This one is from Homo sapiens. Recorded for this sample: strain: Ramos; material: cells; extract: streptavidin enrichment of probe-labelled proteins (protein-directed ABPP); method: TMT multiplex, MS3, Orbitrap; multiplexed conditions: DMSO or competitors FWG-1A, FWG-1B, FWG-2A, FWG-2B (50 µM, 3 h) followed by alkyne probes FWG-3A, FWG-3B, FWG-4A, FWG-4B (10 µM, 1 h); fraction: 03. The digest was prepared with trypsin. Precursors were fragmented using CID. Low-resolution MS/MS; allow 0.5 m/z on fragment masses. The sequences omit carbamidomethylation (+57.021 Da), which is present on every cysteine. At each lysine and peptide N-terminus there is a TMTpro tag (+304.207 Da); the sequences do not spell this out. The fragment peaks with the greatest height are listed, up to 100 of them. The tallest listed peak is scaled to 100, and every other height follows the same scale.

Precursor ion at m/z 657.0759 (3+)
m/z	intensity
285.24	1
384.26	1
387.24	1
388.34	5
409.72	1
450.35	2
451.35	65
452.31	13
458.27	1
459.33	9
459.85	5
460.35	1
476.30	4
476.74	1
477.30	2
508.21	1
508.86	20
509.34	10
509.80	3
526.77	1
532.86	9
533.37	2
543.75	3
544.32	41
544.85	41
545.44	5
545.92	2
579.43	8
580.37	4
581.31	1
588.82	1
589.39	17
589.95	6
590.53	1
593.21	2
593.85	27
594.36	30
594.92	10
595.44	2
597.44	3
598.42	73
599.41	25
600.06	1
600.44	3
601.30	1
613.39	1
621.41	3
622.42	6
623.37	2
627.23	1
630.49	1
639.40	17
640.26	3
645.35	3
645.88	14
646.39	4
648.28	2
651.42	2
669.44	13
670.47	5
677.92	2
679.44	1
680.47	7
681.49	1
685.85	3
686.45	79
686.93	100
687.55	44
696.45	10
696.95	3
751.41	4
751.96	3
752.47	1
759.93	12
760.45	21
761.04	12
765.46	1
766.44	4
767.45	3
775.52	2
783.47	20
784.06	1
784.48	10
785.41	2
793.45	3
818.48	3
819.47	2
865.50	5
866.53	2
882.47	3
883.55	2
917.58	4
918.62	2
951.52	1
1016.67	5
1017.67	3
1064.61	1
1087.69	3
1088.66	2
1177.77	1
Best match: FGIPVVVAVNAFK
Probability: 99%
Other contenders: n/a
Elemental formula: C83[13C]14H155N17[15N]4O21; Error: +0.1 ppm; Share of listed intensity explained: 49%; Bonds covered: 10 of 12; Species: Homo sapiens; Precursor neutral mass: 1968.206 Da
Ions assigned: 451.35 y(1) +K | 598.42 y(2) +F | 669.44 y(3) +A | 783.47 y(4) +N | 882.47 y(5) +V | 509.34 b(2) +FG | 622.42 b(3) +I | 818.48 b(5) +PV | 917.58 b(6) +V | 459.33 b(6)²⁺ | 1016.67 b(7) +V | 508.86 b(7)²⁺ | 1087.69 b(8) +A | 544.32 b(8)²⁺ | 593.85 b(9)²⁺ +V | 686.45 b(11)²⁺ +NA | 760.45 b(12)²⁺ +F | 766.44 y(4)-NH3 | 865.50 y(5)-NH3 | 450.35 b(6)-H2O²⁺ | 599.41 y(2) M+1 | 623.37 b(3) M+1 | 670.47 y(3) M+1 | 767.45 y(4)-NH3 M+1 | 819.47 b(5) M+1 | 866.53 y(5)-NH3 M+1 | 883.55 y(5) M+1 | 918.62 b(6) M+1 | 1017.67 b(7) M+1 | 1088.66 b(8) M+1